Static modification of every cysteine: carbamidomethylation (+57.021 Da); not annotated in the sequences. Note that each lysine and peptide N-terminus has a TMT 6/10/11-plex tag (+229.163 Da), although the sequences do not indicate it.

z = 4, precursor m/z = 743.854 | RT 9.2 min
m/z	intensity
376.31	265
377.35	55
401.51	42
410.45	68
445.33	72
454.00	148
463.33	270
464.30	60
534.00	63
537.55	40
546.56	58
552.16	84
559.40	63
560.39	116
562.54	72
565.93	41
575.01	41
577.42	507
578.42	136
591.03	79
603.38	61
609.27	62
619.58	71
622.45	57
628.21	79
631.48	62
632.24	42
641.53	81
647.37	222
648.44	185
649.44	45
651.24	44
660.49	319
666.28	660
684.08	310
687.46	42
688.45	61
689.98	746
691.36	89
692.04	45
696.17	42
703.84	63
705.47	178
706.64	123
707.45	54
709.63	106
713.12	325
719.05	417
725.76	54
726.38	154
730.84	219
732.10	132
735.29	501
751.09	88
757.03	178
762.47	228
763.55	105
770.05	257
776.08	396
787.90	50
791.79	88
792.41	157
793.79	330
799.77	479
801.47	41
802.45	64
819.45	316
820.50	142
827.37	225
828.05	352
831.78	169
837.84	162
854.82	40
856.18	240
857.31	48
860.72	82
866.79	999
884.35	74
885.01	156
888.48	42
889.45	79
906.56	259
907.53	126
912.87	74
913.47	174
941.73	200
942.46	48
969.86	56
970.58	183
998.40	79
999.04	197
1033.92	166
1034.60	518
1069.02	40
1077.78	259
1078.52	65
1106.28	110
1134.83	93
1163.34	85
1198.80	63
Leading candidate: VGGSGGGGHGGGGGGGSSNAGGGGGGASGGGANSK
Match confidence: 0.99
Molecular formula: C109[13C]8H188N42[15N]2O47 | Monoisotopic mass: 2971.3883 Da | Intensity explained: 40% | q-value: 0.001 | Protein's organism: Homo sapiens | Observed mass: 2971.387 Da | Order taken from the database: V1-S17, G26-A27
Matched peaks: [(376.31, "y1"), (377.35, "y1 isotope"), (445.33, "y2-H2O"), (454.00, "y8 2+"), (463.33, "y2"), (464.30, "y2 isotope"), (560.39, "y3-NH3"), (577.42, "y3"), (578.42, "y3 isotope"), (603.38, "y13 2+"), (648.44, "y4"), (649.44, "y4 isotope"), (660.49, "y15 2+"), (687.46, "y5-H2O"), (688.45, "y5-NH3"), (691.36, "b17 2+"), (705.47, "y5"), (735.29, "b18 2+"), (762.47, "y6"), (763.55, "y6 isotope"), (791.79, "b19 2+"), (801.47, "y7-H2O"), (802.45, "y7-NH3"), (819.45, "y7"), (820.50, "y7 isotope"), (827.37, "b20 2+"), (856.18, "b21 2+"), (889.45, "y8-NH3"), (906.56, "y8"), (907.53, "y8 isotope"), (941.73, "b24 2+"), (1033.92, "b27 2+"), (1034.60, "y10"), (1077.78, "b28 2+"), (1106.28, "b29 2+"), (1134.83, "b30 2+"), (1163.34, "b31 2+")]

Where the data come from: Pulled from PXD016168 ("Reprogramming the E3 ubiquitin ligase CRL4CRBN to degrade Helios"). Origin (species): Homo sapiens. Sample details: run type: fraction series; strain: Jurkat; material: cells; health: T-cell acute lymphoblastic leukemia cell line; time: 4 hours; tmt channels: vehicle (DMSO) x3, ALV1 1 µM, ALV2 1 µM; fraction: 4. Proteins were proteolysed with trypsin. The instrument in this experiment was Orbitrap Fusion Lumos; ions were fragmented by CID. Fragment m/z values are accurate only to about 0.5.